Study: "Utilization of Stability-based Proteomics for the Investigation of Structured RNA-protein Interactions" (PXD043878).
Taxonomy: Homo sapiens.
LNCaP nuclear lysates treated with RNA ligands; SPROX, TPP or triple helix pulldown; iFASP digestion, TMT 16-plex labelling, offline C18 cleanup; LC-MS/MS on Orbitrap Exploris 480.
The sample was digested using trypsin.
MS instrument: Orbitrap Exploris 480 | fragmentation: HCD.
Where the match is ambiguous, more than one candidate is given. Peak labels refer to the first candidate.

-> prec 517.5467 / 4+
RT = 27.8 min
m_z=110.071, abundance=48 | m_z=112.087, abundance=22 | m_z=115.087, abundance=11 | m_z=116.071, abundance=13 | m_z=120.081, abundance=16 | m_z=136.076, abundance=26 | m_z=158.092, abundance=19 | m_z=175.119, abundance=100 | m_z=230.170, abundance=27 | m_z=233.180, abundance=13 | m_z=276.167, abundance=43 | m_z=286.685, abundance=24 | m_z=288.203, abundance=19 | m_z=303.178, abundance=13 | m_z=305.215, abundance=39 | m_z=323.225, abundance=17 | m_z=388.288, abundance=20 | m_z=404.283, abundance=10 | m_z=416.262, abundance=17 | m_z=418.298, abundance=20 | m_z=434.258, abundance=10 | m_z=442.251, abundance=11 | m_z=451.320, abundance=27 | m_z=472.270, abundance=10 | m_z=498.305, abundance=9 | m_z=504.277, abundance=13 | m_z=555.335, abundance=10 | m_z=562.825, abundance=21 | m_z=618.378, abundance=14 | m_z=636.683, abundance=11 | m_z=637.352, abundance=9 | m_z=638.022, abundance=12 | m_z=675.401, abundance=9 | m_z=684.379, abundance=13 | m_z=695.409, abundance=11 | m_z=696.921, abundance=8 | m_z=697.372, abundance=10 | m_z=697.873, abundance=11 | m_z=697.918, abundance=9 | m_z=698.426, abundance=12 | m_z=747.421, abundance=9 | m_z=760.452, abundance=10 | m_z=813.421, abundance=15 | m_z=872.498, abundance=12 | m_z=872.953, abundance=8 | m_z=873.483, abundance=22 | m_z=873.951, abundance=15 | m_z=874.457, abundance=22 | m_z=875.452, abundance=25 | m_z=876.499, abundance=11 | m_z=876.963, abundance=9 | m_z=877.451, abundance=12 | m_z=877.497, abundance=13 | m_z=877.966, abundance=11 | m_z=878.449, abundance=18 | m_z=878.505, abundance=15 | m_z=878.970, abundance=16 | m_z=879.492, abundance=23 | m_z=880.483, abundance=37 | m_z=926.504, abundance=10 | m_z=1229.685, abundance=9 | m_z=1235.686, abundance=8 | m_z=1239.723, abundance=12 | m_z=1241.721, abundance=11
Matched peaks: 175.119 [y1] | 303.178 [y2] | 286.685 [y4++] | 472.270 [y7++] | 434.258 [b1] | 498.305 [b3++] | 562.825 [b4++] | 158.092 [y1-NH3] | 442.251 [y3-NH3] | 555.335 [y4-NH3] | 684.379 [y5-NH3] | 813.421 [y6-NH3] | 926.504 [y7-NH3] | 112.087 [R-NH3 immonium] | 305.215 [whole tag]
Proposed sequence: (tmtpro)-EK(tmtpro)EELEEIRQR
How sure: 0.99
Theoretical neutral mass: 2066.1617 Da
Cleavages seen: 6 of 10
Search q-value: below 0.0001
Protein match: RNA-binding protein 25 (RBM25, P49756)
Taxon: Homo sapiens
Observed mass: 2066.158 Da
Order not shown by the fragments: K2-E3, L5-E7, I8-R9